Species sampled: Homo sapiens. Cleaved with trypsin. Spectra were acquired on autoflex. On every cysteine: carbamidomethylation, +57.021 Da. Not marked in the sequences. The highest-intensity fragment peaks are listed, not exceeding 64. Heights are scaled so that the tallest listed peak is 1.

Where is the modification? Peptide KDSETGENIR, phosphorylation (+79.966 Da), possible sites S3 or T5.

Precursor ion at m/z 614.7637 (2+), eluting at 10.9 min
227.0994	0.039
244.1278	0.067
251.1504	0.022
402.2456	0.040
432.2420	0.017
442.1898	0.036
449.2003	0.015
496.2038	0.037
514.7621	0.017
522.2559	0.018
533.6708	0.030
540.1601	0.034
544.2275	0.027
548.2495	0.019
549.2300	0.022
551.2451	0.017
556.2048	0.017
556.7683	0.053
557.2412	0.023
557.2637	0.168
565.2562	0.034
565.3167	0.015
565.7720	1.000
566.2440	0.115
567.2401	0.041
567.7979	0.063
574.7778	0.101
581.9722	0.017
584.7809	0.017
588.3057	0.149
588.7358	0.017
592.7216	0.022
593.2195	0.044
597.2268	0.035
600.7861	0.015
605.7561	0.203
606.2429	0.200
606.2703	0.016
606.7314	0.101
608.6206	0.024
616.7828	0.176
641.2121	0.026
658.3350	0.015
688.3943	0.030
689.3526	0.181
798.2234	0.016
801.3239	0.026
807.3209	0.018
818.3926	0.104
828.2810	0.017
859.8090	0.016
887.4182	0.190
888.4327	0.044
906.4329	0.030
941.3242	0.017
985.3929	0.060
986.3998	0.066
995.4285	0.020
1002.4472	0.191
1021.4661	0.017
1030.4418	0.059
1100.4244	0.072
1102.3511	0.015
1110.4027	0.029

It sits on S3: KDS[+79.9663]ETGENIR. The observation of b4 at 540.1601, y6 at 689.3526 and y7 at 818.3926 is consistent with S3 and inconsistent with T5.

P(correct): 99%
What each peak is: 402.2456 = y3; 588.3057 = y5; 689.3526 = y6; 818.3926 = y7; 985.3929 = y8; 1100.4244 = y9; 244.1278 = b2; 540.1601 = b4; 641.2121 = b5; 941.3242 = b8; 887.4182 = y8-H3PO4; 1002.4472 = y9-H3PO4; 227.0994 = b2-NH3; 442.1898 = b4-H3PO4; 565.7720 = precursor-H3PO4++; 605.7561 = precursor-H2O++; 606.2429 = precursor-NH3++; 986.3998 = y8 isotope